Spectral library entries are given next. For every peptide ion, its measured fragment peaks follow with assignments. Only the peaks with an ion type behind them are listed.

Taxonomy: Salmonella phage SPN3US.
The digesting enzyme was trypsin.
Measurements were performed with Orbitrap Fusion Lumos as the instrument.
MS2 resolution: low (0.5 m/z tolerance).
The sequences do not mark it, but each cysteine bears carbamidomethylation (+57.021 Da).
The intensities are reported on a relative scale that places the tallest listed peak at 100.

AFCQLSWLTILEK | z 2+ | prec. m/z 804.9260
120.20	92	imm F
129.15	47	y1-H2O+
147.16	41	y1+
159.08	25	imm W
191.20	99	a2+
219.20	58	b2+
258.20	40	y2-H2O+
276.23	48	y2+
379.22	69	b3+
389.30	86	y3+
390.38	30	y3+ iso1
502.35	50	y4+
507.21	24	b4+
603.41	65	y5+
620.29	27	b5+
716.48	52	y6+
902.56	36	y7+
989.54	100	y8+
1102.72	43	y9+
Reliability: 99%

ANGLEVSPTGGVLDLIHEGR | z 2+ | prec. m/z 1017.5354
110.10	30	imm H
175.11	34	y1+
186.14	29	b2+
232.15	54	y2+
243.14	100	b3+
339.15	44	b4-NH3+
356.19	47	b4+
361.20	34	y3+
468.22	47	b5-NH3+
485.24	54	b5+
498.26	100	y4+
555.18	27	y10++
611.39	34	y5+
724.43	65	y6+
839.42	38	y7+
Reliability: 99%